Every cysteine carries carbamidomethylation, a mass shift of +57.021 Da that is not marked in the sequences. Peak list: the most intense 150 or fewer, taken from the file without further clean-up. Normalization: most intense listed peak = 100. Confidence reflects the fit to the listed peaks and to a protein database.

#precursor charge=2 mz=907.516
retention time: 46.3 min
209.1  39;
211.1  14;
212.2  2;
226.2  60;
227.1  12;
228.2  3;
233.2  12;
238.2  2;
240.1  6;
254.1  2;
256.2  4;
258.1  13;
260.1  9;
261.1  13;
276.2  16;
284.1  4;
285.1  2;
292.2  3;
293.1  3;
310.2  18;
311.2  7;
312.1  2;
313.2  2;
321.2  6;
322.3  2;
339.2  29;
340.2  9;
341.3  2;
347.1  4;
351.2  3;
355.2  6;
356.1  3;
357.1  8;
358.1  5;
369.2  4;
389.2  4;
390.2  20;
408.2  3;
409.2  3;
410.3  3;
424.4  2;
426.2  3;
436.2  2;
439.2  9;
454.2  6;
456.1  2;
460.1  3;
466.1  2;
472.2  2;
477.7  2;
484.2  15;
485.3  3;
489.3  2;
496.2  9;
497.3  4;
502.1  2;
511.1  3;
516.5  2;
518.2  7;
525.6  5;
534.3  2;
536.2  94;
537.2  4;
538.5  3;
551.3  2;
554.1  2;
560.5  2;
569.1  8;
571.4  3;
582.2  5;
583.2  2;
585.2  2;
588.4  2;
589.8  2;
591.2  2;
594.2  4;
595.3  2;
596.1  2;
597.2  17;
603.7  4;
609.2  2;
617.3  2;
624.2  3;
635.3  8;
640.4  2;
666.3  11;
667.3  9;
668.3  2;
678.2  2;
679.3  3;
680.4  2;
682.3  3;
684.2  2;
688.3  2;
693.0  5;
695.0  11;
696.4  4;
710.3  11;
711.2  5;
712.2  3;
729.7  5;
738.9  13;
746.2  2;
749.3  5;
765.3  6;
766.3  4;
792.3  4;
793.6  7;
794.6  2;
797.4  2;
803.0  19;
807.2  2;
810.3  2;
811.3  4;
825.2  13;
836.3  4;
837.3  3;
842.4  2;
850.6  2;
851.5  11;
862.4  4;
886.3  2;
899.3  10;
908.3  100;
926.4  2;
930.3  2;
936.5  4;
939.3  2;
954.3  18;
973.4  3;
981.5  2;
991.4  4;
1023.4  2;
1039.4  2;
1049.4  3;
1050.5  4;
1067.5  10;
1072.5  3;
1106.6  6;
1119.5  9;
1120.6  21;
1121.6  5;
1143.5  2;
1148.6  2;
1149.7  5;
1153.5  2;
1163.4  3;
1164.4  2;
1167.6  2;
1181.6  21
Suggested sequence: LPKPTGTPWAVGLSVYK
Probability: 0.99
Not ruled out: none close
Calculated mass: 1813.0138 Da
Matched intensity: 11%
Bonds covered: 8 of 16
Taxon: Bacillus subtilis
Residues whose order the peaks leave open: L1-P2, P4-T7, P8-A10, G12-L13, Y16-K17
Peaks accounted for: 211.1 b2 | 310.2 y2 | 321.2 b3-18 | 339.2 b3 | 409.2 y3 | 496.2 y4 | 666.3 y6 | 765.3 y7 | 899.3 prec-17(2+) | 1119.5 y10 | 1148.6 b11

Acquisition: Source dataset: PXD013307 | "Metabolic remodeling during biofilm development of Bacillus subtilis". The sample under study is from Bacillus subtilis subsp. subtilis NCIB 3610 = ATCC 6051 = DSM 10. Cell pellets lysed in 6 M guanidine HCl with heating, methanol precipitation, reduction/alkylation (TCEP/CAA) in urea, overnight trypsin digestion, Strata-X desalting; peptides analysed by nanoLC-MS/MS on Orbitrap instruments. Digested with trypsin. Fragmentation: HCD. MS2 resolution: low (0.5 m/z tolerance).